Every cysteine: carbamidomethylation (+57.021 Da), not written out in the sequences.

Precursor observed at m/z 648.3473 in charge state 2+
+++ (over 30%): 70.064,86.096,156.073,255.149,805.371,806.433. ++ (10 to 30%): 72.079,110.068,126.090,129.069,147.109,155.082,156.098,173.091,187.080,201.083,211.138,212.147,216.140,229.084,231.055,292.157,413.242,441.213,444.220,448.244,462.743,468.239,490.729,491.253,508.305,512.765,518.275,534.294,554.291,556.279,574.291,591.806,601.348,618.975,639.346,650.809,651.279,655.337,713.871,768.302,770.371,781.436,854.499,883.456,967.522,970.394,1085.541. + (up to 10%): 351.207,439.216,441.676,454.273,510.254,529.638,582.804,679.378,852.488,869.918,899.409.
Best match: IPTTIDVATEVH, probability 0.99
Modified residues: none
Elemental formula: C57H94N14O20
Mass error: +2.4 ppm
Cleavages seen: 7 of 11
Protein match: Elongation factor Tu (L484_015633, W9R8N7)
Neutral mass: 1294.680 Da
Assigned peaks:
* 255.149 = y2
* 556.279 = y5
* 655.337 = y6
* 770.371 = y7
* 883.456 = y8
* 1085.541 = y10
* 591.806 = y11++
* 413.242 = b4
* 582.804 = y11-H2O++
* 508.305 = b5-H2O
* 639.346 = precursor-H2O++
* 70.064 = imm(P)
* 72.079 = imm(V)
* 86.096 = imm(L/I)
* 110.068 = imm(H)

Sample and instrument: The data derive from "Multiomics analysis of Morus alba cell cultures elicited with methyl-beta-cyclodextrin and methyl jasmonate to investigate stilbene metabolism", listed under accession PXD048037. This sample is of Morus alba origin. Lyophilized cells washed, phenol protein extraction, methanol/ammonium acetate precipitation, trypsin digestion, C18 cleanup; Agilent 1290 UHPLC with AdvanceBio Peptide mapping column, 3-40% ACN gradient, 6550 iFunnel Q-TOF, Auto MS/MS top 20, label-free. Conditions of this sample: material: suspension culture cells; extract: total protein, phenol extraction, tryptic digest. Proteins were cut into peptides with trypsin. Fragmentation was carried out by CID, with 6550 iFunnel Q-TOF LC/MS as the instrument.